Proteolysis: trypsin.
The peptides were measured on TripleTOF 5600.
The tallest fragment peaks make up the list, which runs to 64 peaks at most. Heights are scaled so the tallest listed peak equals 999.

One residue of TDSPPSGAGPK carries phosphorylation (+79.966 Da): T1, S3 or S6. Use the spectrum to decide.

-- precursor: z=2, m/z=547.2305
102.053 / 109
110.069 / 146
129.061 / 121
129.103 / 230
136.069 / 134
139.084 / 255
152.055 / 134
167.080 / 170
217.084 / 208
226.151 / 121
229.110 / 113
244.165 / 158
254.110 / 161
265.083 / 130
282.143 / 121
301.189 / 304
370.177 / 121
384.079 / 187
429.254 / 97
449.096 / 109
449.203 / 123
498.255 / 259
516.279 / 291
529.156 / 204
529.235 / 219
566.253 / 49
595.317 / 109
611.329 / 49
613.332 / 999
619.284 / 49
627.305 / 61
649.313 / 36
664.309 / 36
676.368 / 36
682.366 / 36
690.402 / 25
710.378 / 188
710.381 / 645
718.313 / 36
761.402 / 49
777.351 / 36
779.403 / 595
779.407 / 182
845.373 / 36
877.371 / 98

TDS[+79.9663]PPSGAGPK, modified at S3. Compatible with b(2) at 217.084 and y(9) at 877.371: S3. Not compatible: T1. y(6) at 516.279, y(7) at 613.332 and y(8) at 710.381: consistent with S3, not with S6.

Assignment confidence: 99%
Peak assignments: y(2) 244.165, y(3) 301.189, y(6) 516.279, y(7) 613.332, y(8) 710.381, y(9) 877.371, b(2) 217.084, b(3) 384.079, y(1)-H2O 129.103, y(7)-H2O 595.317, y(9)-H3PO4 779.403, int. PPS 282.143